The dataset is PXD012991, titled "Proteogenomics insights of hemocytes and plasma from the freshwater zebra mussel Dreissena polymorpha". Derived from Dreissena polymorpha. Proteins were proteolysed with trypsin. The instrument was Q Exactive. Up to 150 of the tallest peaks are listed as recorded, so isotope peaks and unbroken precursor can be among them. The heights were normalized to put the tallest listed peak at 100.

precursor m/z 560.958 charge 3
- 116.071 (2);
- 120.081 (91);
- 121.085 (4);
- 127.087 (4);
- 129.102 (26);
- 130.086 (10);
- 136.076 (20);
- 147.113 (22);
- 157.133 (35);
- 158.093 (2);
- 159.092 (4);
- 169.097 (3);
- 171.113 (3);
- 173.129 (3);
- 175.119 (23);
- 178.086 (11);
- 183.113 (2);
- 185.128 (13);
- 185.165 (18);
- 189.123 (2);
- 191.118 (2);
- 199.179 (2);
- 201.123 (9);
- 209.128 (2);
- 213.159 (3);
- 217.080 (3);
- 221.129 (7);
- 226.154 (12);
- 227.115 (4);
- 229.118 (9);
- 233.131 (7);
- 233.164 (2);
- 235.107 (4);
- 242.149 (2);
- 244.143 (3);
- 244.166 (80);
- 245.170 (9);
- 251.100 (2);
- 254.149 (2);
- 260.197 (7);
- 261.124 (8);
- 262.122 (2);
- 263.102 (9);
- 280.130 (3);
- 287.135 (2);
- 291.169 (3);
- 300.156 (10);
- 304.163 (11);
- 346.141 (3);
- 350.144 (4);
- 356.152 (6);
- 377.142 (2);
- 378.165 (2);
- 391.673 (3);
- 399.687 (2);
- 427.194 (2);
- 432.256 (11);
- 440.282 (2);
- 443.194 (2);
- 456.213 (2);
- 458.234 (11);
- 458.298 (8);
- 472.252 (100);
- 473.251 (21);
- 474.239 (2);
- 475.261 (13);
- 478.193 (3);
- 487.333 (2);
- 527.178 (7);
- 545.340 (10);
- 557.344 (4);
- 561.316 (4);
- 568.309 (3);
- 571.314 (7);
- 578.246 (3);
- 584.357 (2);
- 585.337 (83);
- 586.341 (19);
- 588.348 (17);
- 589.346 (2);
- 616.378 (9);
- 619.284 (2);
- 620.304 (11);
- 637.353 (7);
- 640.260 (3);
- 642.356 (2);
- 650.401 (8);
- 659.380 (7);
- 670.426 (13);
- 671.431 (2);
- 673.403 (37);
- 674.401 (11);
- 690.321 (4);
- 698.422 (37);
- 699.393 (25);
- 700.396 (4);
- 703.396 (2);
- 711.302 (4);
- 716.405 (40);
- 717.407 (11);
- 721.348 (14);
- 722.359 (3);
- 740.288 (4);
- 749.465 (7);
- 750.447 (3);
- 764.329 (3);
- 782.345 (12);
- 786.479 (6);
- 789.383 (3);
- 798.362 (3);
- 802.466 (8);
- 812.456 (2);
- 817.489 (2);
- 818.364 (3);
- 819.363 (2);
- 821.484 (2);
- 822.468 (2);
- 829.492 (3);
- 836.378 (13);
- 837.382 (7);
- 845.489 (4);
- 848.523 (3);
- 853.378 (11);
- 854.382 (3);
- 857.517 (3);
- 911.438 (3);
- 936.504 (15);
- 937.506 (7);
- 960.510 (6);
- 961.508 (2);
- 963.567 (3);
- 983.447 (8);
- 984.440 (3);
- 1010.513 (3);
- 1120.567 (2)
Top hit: SRLDIIFDTFNDPK
Conf.: almost certain, 99%
Modified residues: none
Formula: C76H117N19O24
Calculated mass: 1679.8519 Da
Share of listed intensity explained: 50%
Backbone bonds with an ion: 9 of 13
Source protein: Tumor necrosis factor alpha-induced protein 8-like protein (DPMN_110394, A0A9D4QMV9)
Protein's organism: Dreissena polymorpha
Precursor neutral mass: 1679.852 Da
Order not shown by the fragments: S1-R2, L3-D4, F10-D12
Ions assigned: 147.113 is y1; 244.166 is y2; 620.304 is y5; 721.348 is y6; 836.378 is y7; 983.447 is y8; 244.143 is b2; 472.252 is b4; 585.337 is b5; 698.422 is b6; 845.489 is b7; 960.510 is b8; 129.102 is y1-H2O; 130.086 is y1-NH3; 226.154 is y2-H2O; 456.213 is y4-NH3; 818.364 is y7-H2O; 227.115 is b2-NH3; 568.309 is b5-NH3; 557.344 is a5; 670.426 is a6; 817.489 is a7; 201.123 is LD-CO internal; 217.080 is DT internal; 229.118 is LD internal; 235.107 is FD-CO internal; 263.102 is FD internal; 478.193 is DTFN internal; 120.081 is imm(F); 121.085 is imm(F) iso1; 245.170 is y2 iso1; 473.251 is b4 iso1; 586.341 is b5 iso1; 671.431 is a6 iso1; 819.363 is y7-H2O iso1; 837.382 is y7 iso1; 961.508 is b8 iso1